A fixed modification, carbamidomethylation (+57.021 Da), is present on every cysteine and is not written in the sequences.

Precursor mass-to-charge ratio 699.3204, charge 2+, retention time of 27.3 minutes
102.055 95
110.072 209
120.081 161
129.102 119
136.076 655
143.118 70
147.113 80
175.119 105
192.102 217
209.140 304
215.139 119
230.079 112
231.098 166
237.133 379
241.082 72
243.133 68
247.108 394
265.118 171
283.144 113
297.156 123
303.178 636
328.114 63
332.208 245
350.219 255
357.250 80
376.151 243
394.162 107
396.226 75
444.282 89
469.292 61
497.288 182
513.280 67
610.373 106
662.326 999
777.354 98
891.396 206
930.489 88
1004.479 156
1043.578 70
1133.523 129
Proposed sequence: YTELNDPFDQR
Estimated probability: 99%
Competing matches: none close
Mods: none
Elemental formula: C61H88N16O22
Calculated mass: 1396.6259 Da
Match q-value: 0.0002
Protein match: Lysine--tRNA ligase, cytoplasmic (KRS1, P15180)
Protein positions: 502-512
Protein's organism: Saccharomyces cerevisiae
Neutral mass: 1396.626 Da
Order taken from the database: Y1-T2, P7-D9
Peak annotations:
102.055 95 immonium E
110.072 209 ?
120.081 161 immonium F
129.102 119 ?
136.076 655 immonium Y
143.118 70 ?
147.113 80 ?
175.119 105 y1
192.102 217 ?
209.140 304 ?
215.139 119 internal-EL-CO
230.079 112 internal-ND
231.098 166 internal-TE
237.133 379 ?
241.082 72 ?
243.133 68 internal-EL
247.108 394 b2-H2O
265.118 171 b2
283.144 113 ?
297.156 123 ?
303.178 636 y2
328.114 63 ?
332.208 245 ?
350.219 255 ?
357.250 80 ?
376.151 243 b3-H2O
394.162 107 b3
396.226 75 ?
444.282 89 ?
469.292 61 ?
497.288 182 ?
513.280 67 ?
610.373 106 ?
662.326 999 y5
777.354 98 y6
891.396 206 y7
930.489 88 ?
1004.479 156 y8
1043.578 70 ?
1133.523 129 y9

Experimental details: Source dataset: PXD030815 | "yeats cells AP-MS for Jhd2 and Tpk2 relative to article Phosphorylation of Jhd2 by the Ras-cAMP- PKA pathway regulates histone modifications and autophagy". Sample species: Saccharomyces cerevisiae. Experimental condition: material: affinity-purified protein complexes from cell lysate; medium: YPD rich medium; time: grown to OD600 1.0; extract: anti-FLAG or IgG bead affinity purification, on-bead trypsin digest. The protease here was trypsin. The mass spectrometer used was Q Exactive HF, with HCD as the fragmentation method.